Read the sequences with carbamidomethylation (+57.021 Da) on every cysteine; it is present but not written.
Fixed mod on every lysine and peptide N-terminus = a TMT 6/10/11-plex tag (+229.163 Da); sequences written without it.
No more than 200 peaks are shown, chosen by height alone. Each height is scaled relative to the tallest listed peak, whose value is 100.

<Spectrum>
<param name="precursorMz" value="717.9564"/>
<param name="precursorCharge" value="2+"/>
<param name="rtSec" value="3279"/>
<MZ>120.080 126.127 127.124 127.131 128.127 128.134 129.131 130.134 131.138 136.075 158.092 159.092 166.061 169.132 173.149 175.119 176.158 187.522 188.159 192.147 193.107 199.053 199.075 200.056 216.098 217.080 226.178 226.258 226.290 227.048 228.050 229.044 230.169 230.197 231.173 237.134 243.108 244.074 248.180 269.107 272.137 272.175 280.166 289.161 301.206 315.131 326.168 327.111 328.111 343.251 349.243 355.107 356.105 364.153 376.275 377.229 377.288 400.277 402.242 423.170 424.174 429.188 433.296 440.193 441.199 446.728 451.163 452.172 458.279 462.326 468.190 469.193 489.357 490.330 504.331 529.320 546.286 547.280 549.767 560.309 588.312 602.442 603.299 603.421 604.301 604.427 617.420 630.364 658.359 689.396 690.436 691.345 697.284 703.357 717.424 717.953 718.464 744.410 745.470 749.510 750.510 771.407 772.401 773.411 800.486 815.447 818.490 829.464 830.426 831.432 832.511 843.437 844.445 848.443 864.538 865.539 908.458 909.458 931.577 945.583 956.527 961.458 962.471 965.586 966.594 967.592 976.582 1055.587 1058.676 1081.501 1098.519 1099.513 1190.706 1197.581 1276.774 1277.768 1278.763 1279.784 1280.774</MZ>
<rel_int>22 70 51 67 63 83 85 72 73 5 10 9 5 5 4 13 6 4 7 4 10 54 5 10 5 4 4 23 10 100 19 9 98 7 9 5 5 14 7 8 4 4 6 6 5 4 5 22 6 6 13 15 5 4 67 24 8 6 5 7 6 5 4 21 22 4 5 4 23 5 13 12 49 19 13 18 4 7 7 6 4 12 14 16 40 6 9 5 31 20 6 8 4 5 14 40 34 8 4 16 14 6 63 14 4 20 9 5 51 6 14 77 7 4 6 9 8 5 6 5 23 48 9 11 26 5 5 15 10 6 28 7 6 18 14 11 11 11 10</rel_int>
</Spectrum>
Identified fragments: y1 +K at 376.28, y2 +Q at 504.33, y3 +L at 617.42, y4 +Q at 745.47, y5 +S at 832.51, y6 +L at 945.58, y7 +L at 1058.68, b2 +FL at 490.33, b4 +LS at 690.44, b5 +Q at 818.49, b6 +L at 931.58, b5-H2O at 800.49, a1 at 349.24, a2 at 462.33, precursor++ at 717.95, Imm-F at 120.08, whole tag at 230.17, reporter at 126.13, reporter at 127.12, reporter at 127.13, reporter at 128.13, reporter at 128.13, reporter at 129.13, reporter at 130.13, reporter at 131.14, whole tag M+1 at 231.17
Matches: {"FLLSQLQK": "90%"}
Modifications: only the fixed ones
Elemental formula: C62[13C]8H117N13[15N]2O16
Monoisotopic mass: 1433.9012 Da
Intensity explained: 38%
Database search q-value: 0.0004
Neutral mass: 1433.898 Da

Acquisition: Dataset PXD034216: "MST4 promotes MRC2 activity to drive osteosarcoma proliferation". This one is from Homo sapiens. Peptides were generated by digestion with trypsin. The instrument in this experiment was Orbitrap Fusion; ions were fragmented by HCD.